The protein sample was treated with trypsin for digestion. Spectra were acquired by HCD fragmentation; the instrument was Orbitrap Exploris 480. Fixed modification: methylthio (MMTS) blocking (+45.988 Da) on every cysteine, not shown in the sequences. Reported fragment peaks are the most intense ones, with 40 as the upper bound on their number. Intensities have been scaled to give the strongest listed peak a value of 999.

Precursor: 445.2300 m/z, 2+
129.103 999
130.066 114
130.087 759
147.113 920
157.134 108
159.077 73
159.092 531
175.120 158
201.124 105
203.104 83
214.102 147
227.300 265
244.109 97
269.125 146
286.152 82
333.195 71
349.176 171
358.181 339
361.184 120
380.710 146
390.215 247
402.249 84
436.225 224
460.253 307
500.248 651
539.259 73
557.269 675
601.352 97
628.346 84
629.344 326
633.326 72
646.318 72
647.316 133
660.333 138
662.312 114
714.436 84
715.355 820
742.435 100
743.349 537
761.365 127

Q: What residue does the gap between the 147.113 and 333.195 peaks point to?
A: The difference is 186.082, which corresponds to tryptophan (W), residue mass 186.079.

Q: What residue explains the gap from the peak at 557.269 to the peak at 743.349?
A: They sit 186.080 apart, and that matches tryptophan (W) (residue mass 186.079).

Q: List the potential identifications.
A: ERVDGWK
Estimated confidence: 95%

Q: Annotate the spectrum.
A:
y1-H2O: 129.103
y1: 147.113
a6: 715.355
y1-NH3: 130.087
b5: 557.269
b4: 500.248
b6: 743.349
immonium W: 159.092
y3: 390.215
precursor-H2O^2+: 436.225
b2-NH3: 269.125
y6^2+: 380.710
int(GW): 244.109
b2: 286.152
b5-H2O: 539.259
y2: 333.195

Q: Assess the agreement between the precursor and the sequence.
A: The deviation from the calculated m/z of 445.2300 is +0.1 ppm.

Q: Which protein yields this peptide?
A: Cellulose synthase A catalytic subunit 3 [UDP-forming] (CESA3, Q941L0), residues 194 to 200; the same sequence is also encoded elsewhere (other genes: 1).